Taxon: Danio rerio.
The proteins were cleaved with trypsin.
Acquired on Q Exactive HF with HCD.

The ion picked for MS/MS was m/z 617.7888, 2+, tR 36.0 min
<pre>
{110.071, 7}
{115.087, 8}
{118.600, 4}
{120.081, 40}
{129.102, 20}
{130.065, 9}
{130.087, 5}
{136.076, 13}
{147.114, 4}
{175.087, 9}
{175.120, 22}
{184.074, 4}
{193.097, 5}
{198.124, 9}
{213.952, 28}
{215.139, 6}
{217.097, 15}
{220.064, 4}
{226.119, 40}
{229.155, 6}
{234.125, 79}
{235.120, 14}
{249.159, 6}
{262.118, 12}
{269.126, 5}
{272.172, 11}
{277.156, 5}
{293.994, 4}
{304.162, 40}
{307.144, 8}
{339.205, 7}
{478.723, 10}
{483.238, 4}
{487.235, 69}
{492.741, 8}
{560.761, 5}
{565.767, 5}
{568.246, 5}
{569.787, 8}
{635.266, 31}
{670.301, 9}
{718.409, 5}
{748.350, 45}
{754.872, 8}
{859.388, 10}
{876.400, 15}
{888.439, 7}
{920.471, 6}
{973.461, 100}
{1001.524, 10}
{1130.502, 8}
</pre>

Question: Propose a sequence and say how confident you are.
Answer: NFPQLSEDER
Confidence in the match: 99%

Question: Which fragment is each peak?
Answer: {"immonium F": 120.081, "y1": 175.120, "int PQ-CO": 198.124, "int PQ": 226.119, "a2": 234.125, "b2": 262.118, "y2": 304.162, "int PQL": 339.205, "y8-NH3 2+": 478.723, "b4": 487.235, "y5": 635.266, "y6": 748.350, "y7-NH3": 859.388, "y8": 973.461}

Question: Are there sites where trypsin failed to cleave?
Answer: None present.